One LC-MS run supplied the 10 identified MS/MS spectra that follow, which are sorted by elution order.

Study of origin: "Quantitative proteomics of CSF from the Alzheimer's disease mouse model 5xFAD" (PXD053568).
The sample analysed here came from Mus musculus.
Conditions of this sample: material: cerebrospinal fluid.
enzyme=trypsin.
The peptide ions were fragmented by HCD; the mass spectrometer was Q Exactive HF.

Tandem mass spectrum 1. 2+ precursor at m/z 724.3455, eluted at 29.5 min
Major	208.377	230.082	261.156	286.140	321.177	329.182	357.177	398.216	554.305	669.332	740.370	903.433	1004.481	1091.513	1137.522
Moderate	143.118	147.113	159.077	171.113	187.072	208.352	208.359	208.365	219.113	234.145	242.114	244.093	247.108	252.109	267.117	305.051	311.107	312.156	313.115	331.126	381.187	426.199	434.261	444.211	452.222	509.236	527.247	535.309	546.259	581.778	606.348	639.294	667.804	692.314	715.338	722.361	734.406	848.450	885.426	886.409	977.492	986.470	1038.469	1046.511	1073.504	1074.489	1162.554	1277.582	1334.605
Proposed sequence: LGDASTYADGVHNK, 99%
Ion assignments:
y1	147.113
y2	261.156
y3	398.216
y5	554.305
y6	669.332
y7	740.370
y8	903.433
y8++	452.222
y9	1004.481
y10	1091.513
y10++	546.259
y11	1162.554
y11++	581.778
y12	1277.582
y12++	639.294
y13	1334.605
y13++	667.804
b2	171.113
b3	286.140
b4	357.177
b5	444.211
y3-NH3	381.187
y7-H2O	722.361
y8-H2O	885.426
y8-NH3	886.409
y9-H2O	986.470
y10-H2O	1073.504
y10-NH3	1074.489
b5-H2O	426.199
b6-H2O	527.247
a2	143.118
a4	329.182
precursor-H2O++	715.338
internal AS	159.077
internal DA	187.072
internal GDA	244.093
internal HN	252.109
internal GDAS	331.126
Likely co-fragmented peptide: YM(+15.99)C(+57.02)ENQATISSK, 2+, precursor 724.32. Ions: y2 234.145, b2 311.107, y3 321.177, y4 434.261, y5 535.309, y6 606.348, y7 734.406, y8 848.450, y9 977.492, y10 1137.522

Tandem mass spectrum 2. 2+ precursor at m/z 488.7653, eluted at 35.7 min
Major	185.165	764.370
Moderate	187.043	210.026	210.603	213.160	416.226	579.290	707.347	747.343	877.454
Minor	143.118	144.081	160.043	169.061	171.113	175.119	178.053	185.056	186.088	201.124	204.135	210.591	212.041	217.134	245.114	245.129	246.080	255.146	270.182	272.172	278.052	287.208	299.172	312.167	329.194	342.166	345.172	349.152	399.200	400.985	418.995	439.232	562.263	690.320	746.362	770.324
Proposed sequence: VLGQYSGPR, 99%
Ion assignments:
y1	175.119
y2	272.172
y3	329.194
y4	416.226
y5	579.290
y6	707.347
y7	764.370
y8	877.454
y8++	439.232
b2	213.160
b3	270.182
y2-NH3	255.146
y3-NH3	312.167
y4-NH3	399.200
y5-NH3	562.263
y6-NH3	690.320
y6-H2O++	345.172
y7-H2O	746.362
y7-NH3	747.343
a2	185.165
internal LG-CO	143.118
internal LG	171.113
internal GQ	186.088
internal LGQ	299.172
internal GQY	349.152

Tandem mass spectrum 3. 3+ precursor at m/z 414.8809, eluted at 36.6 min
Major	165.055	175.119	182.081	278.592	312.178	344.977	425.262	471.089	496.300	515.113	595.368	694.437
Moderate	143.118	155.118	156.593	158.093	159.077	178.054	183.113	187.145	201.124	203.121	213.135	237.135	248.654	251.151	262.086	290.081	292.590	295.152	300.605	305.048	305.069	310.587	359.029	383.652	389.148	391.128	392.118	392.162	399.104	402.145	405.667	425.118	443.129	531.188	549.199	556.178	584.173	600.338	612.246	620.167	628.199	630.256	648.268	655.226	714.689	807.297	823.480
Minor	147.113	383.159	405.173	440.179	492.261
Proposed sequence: TGTC(+57.02)EVVALHR, 99%
Ion assignments:
y1	175.119
y2	312.178
y2++	156.593
y3	425.262
y3++	213.135
y4	496.300
y4++	248.654
y5	595.368
y6	694.437
y7	823.480
y8++	492.261
b2	159.077
b5	549.199
b6	648.268
y1-NH3	158.093
y2-NH3	295.152
b4-H2O	402.145
b5-H2O	531.188
b6-H2O	630.256
internal LH	251.151
internal TC(+57.02)	262.086
internal C(+57.02)E	290.081
internal C(+57.02)EV	389.148
internal TC(+57.02)E	391.128

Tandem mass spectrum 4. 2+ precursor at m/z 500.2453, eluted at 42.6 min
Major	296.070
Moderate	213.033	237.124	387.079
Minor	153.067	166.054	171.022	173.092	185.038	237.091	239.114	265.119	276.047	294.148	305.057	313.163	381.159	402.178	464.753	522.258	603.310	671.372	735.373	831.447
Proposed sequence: TYNVLDM(+15.99)K, 90%
Ion assignments:
y2	294.148
y4	522.258
y6	735.373
b2	265.119
y5-H2O	603.310
y6-CH4SO	671.372
a2	237.124

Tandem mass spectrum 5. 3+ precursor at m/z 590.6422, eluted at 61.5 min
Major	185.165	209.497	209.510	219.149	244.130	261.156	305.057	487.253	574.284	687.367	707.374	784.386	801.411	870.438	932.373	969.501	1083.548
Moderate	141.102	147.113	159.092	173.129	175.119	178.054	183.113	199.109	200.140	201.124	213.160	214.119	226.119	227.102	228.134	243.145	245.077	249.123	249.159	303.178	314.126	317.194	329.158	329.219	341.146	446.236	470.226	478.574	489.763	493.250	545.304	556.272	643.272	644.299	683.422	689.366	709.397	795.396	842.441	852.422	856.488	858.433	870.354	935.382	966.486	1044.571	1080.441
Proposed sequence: KVTFSSGYVNLSPENK, 99%
Ion assignments:
y1	147.113
y2	261.156
y4	487.253
y4++	244.130
y5	574.284
y6	687.367
y7	801.411
b3	329.219
b7	707.374
b8	870.438
b9	969.501
b10	1083.548
y2-H2O	243.145
y4-NH3	470.226
y5-H2O	556.272
y7-NH3	784.386
b5-H2O	545.304
b7-H2O	689.366
b8-H2O	852.422
a8	842.441
internal VT-CO	173.129
internal VT-H2O	183.113
internal PE-CO	199.109
internal NL-CO	200.140
internal VT	201.124
internal VN	214.119
internal PE	227.102
internal NL	228.134
internal TF	249.123
internal PEN	341.146

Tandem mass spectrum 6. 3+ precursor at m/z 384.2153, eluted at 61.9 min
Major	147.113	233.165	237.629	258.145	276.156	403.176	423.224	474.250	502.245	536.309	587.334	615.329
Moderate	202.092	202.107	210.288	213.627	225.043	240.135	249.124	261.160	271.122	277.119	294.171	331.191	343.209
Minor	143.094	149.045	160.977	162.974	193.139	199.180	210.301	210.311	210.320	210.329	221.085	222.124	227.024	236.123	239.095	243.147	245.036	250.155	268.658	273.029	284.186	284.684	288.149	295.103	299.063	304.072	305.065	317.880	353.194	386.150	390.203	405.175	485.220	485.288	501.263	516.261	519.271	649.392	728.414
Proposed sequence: MRDVILFEK, 99%
Ion assignments:
y1	147.113
y2	276.156
y3	423.224
y4	536.309
y4++	268.658
y5	649.392
b2	288.149
b3	403.176
b3++	202.092
b4	502.245
b5	615.329
b6	728.414
y2-H2O	258.145
b2-NH3	271.122
b3-NH3	386.150
b4-NH3	485.220
a4	474.250
a5	587.334
internal LF-CO	233.165
internal FE-CO	249.124
internal LF	261.160
internal FE	277.119
internal LFE	390.203

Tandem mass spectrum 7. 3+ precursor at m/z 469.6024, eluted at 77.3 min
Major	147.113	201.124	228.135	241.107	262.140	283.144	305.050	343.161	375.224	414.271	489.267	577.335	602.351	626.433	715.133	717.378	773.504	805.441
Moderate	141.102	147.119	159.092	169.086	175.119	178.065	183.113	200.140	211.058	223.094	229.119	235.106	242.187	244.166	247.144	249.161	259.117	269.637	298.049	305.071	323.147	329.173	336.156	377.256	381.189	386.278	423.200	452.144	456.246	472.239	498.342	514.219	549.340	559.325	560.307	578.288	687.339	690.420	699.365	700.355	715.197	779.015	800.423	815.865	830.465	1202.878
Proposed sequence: KLTAYLDLNLDK, 99%
Ion assignments:
y1	147.113
y2	262.140
y3	375.224
y4	489.267
y5	602.351
y6	717.378
y7	830.465
b2	242.187
b4	414.271
b5	577.335
b6	690.420
b7	805.441
y4-NH3	472.239
y6-H2O	699.365
y6-NH3	700.355
b5-H2O	559.325
b5-NH3	560.307
a4	386.278
a5	549.340
internal LN-CO	200.140
internal LD-CO	201.124
internal LN	228.135
internal LD	229.119
internal AY	235.106
internal TAY	336.156
internal DLN	343.161
internal LDLN	456.246

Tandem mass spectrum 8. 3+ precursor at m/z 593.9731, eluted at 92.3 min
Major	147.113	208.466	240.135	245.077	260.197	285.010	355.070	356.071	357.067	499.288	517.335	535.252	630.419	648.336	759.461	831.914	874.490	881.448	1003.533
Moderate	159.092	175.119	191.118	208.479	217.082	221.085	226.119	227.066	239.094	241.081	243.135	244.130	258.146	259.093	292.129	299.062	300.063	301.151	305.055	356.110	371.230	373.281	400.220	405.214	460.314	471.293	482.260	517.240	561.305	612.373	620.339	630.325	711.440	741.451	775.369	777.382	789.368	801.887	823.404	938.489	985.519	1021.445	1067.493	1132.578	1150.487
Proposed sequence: DKSGFIEEDELGSILK, 99%
Ion assignments:
y1	147.113
y2	260.197
y3	373.281
y4	460.314
y5	517.335
y6	630.419
y7	759.461
y8	874.490
y9	1003.533
y10	1132.578
b2	244.130
b5	535.252
b6	648.336
b7	777.382
b9	1021.445
b10	1150.487
y7-H2O	741.451
y7-H2O++	371.230
y9-H2O	985.519
b2-H2O	226.119
b5-H2O	517.240
b6-H2O	630.325
a6	620.339
internal LGS-H2O	240.135
internal LGS	258.146
internal SGF	292.129
internal SGFI	405.214

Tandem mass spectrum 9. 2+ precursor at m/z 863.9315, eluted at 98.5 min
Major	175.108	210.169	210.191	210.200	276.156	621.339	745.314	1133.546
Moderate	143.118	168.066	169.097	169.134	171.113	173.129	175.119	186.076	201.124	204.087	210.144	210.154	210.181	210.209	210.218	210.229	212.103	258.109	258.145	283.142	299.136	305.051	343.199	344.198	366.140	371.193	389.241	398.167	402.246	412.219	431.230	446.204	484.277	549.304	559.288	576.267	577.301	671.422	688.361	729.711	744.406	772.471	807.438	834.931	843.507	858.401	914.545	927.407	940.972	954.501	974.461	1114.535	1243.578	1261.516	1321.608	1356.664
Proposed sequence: AADIIEC(+57.02)FSVPVSYR, 99%
Ion assignments:
y1	175.119
y5	621.339
y7	807.438
y8	954.501
y9	1114.535
y10	1243.578
y11	1356.664
b3	258.109
b4	371.193
b5	484.277
a4	343.199

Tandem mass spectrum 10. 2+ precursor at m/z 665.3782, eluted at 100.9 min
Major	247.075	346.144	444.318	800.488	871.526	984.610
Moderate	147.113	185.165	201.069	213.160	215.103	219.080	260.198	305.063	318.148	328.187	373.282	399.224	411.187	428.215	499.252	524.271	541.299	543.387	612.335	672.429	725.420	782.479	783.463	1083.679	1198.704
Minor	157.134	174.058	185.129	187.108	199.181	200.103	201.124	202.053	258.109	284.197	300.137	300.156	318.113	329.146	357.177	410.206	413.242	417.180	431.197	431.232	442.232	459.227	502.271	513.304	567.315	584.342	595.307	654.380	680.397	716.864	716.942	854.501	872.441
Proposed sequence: MDVLAQEVALLK, 99%
Ion assignments:
y1	147.113
y2	260.198
y3	373.282
y4	444.318
y5	543.387
y6	672.429
y7	800.488
y8	871.526
y9	984.610
y10	1083.679
y11	1198.704
b2	247.075
b3	346.144
b4	459.227
y7-H2O	782.479
y7-NH3	783.463
y8-NH3	854.501
a2	219.080
a3	318.148
a4	431.232
internal LA-CO	157.134
internal LA	185.129
internal VL-CO	185.165
internal DV-CO	187.108
internal AQ	200.103
internal VL	213.160
internal DV	215.103
internal QE	258.109
internal VLA	284.197
internal EVA	300.156
internal DVL	328.187
internal AQE	329.146
internal QEV	357.177
internal DVLA	399.224
internal EVAL	413.242
internal AQEV	428.215
internal LAQE	442.232